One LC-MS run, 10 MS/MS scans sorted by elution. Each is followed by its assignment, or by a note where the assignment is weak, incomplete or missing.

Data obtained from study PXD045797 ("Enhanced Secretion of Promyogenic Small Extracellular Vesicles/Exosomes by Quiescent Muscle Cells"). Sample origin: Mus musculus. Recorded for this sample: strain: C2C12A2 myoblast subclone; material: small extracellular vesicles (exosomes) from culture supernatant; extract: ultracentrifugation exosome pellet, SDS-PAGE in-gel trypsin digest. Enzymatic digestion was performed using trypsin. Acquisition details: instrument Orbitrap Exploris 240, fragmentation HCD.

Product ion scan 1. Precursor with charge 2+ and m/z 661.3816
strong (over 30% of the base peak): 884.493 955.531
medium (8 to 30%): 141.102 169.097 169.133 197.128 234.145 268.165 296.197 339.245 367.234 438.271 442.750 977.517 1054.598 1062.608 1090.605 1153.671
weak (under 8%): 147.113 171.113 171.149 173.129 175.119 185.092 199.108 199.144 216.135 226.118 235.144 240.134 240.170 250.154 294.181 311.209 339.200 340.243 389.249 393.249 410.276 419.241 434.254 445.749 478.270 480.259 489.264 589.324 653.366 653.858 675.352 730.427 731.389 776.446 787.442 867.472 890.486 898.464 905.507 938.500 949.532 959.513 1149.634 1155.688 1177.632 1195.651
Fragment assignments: 141.102 a2, 169.097 b2, 169.133 internal PV-CO, 171.113 internal VA, 171.149 internal VV-CO, 175.119 y1, 197.128 internal PV, 199.144 internal VV, 226.118 internal APG, 240.170 a3, 250.154 b3-H2O, 268.165 b3, 296.197 internal PVV, 367.234 b4, 389.249 y3, 410.276 a5, 438.271 b5, 442.750 y8²⁺, 478.270 y9²⁺, 787.442 y7, 867.472 y8-NH3, 884.493 y8, 938.500 y9-NH3, 955.531 y9, 1054.598 y10, 1153.671 y11
Top candidate: APVVAPGNQVTLR (almost certain)
Mods: none | Theoretical neutral mass: 1320.7514 Da | Cleavages seen: 7 of 12 | Peptide ends: one end was not made by the enzyme

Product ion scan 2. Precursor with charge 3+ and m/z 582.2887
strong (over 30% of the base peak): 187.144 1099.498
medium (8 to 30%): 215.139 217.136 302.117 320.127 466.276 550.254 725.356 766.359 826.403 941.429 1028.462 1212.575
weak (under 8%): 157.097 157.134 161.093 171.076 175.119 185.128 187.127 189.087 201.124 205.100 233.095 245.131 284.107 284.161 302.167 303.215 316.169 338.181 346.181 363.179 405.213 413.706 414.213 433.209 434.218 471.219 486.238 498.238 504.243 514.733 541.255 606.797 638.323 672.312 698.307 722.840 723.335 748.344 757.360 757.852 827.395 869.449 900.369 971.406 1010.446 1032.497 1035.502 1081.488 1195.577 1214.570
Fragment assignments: no ion series assigned
Top candidate: unidentified

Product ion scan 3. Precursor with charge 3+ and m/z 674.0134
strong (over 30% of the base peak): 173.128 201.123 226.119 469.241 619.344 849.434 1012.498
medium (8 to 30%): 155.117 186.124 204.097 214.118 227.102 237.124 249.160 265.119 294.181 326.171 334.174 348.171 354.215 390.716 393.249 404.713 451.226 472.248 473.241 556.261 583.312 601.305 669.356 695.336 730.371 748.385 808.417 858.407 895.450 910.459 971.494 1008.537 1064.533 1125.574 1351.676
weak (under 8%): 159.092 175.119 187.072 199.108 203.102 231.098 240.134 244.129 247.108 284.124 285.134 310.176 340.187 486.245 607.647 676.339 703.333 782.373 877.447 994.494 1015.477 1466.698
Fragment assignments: 173.128 a2, 199.108 internal PE-CO, 201.123 b2, 203.102 internal TE-CO, 226.119 internal PQ, 227.102 internal PE, 231.098 internal TE, 237.124 internal YT-CO, 244.129 internal KD, 247.108 internal YT-H2O, 265.119 internal YT, 294.181 y2, 310.176 y5²⁺, 326.171 internal PEV, 340.187 internal PEI, 354.215 internal PQK, 393.249 y3, 469.241 internal PQKD, 473.241 internal PEVF, 619.344 y5, 669.356 b6, 676.339 y11²⁺, 695.336 internal PQKDPE, 730.371 y6-H2O, 748.385 y6, 849.434 y7, 877.447 b8-H2O, 895.450 b8, 910.459 y15²⁺, 994.494 y8-H2O, 1008.537 b9, 1012.498 y8, 1125.574 y9, 1351.676 y11, 1466.698 y12
Top candidate: LSPQKDPEIYTEPEVFK (almost certain)
Mods: none | Theoretical neutral mass: 2019.0201 Da | Cleavages seen: 10 of 16 | Peptide ends: one end was not made by the enzyme

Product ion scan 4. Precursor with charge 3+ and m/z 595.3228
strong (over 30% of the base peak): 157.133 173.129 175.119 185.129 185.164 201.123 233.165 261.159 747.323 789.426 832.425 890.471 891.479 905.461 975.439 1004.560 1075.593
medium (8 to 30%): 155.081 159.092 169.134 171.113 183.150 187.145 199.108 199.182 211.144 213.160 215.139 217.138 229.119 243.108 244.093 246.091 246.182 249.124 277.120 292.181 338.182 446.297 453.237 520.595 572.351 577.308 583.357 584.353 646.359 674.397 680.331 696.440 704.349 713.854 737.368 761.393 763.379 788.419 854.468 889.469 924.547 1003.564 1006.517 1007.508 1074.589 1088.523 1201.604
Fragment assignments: 215.139 y4-NH3²⁺, 246.182 y2, 292.181 y5²⁺, 446.297 y4, 583.357 y5, 696.440 y6, 704.349 b13-H2O²⁺, 747.323 b7, 924.547 y8, 975.439 b9, 1088.523 b10, 1201.604 b11
Top candidate: STDREASIDILHSIVK (highly likely)
Mods: none | Theoretical neutral mass: 1782.9476 Da | Cleavages seen: 7 of 15 | Peptide ends: one end was not made by the enzyme

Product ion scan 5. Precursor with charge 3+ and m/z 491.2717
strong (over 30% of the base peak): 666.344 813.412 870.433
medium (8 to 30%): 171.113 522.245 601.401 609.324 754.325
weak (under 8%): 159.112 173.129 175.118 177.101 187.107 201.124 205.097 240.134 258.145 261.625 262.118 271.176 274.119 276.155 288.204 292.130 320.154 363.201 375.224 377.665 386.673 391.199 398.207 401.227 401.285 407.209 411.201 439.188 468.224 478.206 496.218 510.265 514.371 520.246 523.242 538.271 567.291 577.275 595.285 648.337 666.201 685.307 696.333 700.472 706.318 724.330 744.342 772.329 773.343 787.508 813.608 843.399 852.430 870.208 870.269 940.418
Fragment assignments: 175.118 y1, 261.625 b4²⁺, 271.176 y2-NH3, 276.155 b2-H2O, 288.204 y2, 377.665 b6-H2O²⁺, 386.673 b6²⁺, 401.285 y3, 407.209 b3, 514.371 y4, 522.245 b4, 601.401 y5, 685.307 b5, 700.472 y6, 744.342 a6, 754.325 b6-H2O, 772.329 b6, 787.508 y7, 940.418 b8-H2O
Top candidate: RHP(ox)DYSVSLLLR (about even); RH(ox)PDYSVSLLLR (less likely)

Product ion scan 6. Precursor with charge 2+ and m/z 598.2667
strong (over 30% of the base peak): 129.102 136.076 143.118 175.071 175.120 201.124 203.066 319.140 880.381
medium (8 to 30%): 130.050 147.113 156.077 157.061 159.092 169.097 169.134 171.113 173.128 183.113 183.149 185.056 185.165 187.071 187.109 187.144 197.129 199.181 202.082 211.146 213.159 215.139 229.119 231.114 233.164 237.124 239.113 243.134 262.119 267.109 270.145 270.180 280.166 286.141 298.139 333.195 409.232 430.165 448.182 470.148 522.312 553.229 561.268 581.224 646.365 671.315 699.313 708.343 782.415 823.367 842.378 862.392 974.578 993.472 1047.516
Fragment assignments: 136.076 Y immonium, 175.071 a2, 185.056 b2-H2O, 203.066 b2, 286.141 internal LGD, 298.139 b3-H2O, 319.140 y2, 430.165 y3-H2O, 448.182 y3, 561.268 y4, 708.343 y5, 823.367 y6, 880.381 y7, 993.472 y8
Top candidate: DSLGDFIEHY (almost certain)
Mods: none | Theoretical neutral mass: 1194.5193 Da | Cleavages seen: 7 of 9 | Peptide ends: one end was not made by the enzyme

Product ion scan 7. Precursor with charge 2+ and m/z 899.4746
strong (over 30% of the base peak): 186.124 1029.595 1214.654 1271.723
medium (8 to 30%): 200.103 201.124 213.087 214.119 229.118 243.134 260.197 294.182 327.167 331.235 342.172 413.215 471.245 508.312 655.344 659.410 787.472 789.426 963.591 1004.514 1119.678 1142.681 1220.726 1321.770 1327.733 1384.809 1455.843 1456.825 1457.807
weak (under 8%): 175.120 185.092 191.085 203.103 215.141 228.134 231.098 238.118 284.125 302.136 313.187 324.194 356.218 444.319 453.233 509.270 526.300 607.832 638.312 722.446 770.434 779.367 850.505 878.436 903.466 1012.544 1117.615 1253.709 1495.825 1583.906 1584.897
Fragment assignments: 203.103 a2, 213.087 b2-H2O, 231.098 b2, 284.125 b3-H2O, 294.182 y2, 302.136 b3, 508.312 y4, 722.446 y6, 850.505 y7, 963.591 y8, 1119.678 y10, 1220.726 y11, 1321.770 y12, 1495.825 y13
Top candidate: ETAC(pam)TTGVLQTLTLFK via the M+1 peak (almost certain)
Mods: propionamide on C4 | Theoretical neutral mass: 1795.9390 Da | Cleavages seen: 10 of 15

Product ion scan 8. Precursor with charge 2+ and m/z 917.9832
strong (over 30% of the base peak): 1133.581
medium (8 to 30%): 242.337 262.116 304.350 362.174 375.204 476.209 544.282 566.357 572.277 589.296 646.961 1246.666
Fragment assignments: 262.116 internal FN, 362.174 b3, 375.204 internal FNL, 476.209 b4, 589.296 b5, 1133.581 y10, 1246.666 y11
Top candidate: DVFNLLPDASLQEFVK (highly likely)
Mods: none | Theoretical neutral mass: 1833.9513 Da | Cleavages seen: 4 of 15 | Peptide ends: one end was not made by the enzyme

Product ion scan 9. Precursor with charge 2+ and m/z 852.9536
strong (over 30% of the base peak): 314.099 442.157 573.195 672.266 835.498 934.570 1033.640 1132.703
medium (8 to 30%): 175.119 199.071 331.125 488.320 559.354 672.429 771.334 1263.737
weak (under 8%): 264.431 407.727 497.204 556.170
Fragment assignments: 175.119 y1, 199.071 b2, 314.099 b3, 442.157 b4, 488.320 y4, 556.170 b5-NH3, 559.354 y5, 573.195 b5, 672.266 b6, 672.429 y6, 771.334 b7, 835.498 y7, 934.570 y8, 1033.640 y9, 1132.703 y10, 1263.737 y11
Top candidate: TN(-nh3)DQMVVVYLASLIR (about even); TNDQ(-nh3)MVVVYLASLIR (less likely)

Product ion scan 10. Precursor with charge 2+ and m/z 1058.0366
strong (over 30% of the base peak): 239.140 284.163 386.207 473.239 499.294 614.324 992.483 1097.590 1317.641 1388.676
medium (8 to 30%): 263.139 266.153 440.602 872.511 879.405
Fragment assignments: 239.140 b2, 386.207 b3, 473.239 internal PFLD, 499.294 b4, 614.324 b5, 879.405 y8, 992.483 y9, 1317.641 y12, 1388.676 y13
Top candidate: (fo)-LPFLDIAPLDIGGADQEFR (about even)